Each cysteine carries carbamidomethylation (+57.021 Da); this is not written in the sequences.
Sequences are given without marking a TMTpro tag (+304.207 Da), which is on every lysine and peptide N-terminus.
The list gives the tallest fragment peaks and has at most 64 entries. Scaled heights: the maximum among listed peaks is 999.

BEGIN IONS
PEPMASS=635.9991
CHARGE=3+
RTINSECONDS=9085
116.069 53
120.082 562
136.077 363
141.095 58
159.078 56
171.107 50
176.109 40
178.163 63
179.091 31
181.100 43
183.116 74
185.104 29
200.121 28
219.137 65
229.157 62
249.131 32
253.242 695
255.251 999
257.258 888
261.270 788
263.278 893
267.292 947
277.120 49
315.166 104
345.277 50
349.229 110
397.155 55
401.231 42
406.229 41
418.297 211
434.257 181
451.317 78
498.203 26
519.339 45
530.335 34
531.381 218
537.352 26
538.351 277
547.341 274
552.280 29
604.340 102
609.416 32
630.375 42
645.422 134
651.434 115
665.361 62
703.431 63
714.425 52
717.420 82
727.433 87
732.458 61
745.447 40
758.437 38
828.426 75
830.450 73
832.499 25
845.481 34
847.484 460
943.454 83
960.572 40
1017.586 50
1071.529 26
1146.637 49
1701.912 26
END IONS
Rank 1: ELPTAFDYIEFTR
Confidence: 99%
Modifications: only the fixed ones
Elemental formula: C83[13C]7H133N17[15N]2O26
Monoisotopic mass: 1904.9845 Da
Precursor mass error: -4.7 ppm
Explained intensity: 17%
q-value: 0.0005
Precursor neutral mass: 1904.975 Da
Residues whose order the peaks leave open: P3-T4, A5-F6, E10-R13
Annotated peaks:
120.082 → imm. F
136.077 → imm. Y
434.257 → b1+
547.341 → b2+
552.280 → y4+
665.361 → y5+
727.433 → b4-H2O+
745.447 → b4+
828.426 → y6+
943.454 → y7+

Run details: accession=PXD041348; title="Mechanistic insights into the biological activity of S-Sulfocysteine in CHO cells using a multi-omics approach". This one is from Cricetulus griseus. Sample details: run type: fraction series; strain: CHO-K1 GS; material: cells; extract: tryptic peptides, high pH reversed-phase fraction; fraction: fraction 3. Protein digestion was performed with trypsin. What were the spectra measured on? timsTOF Pro.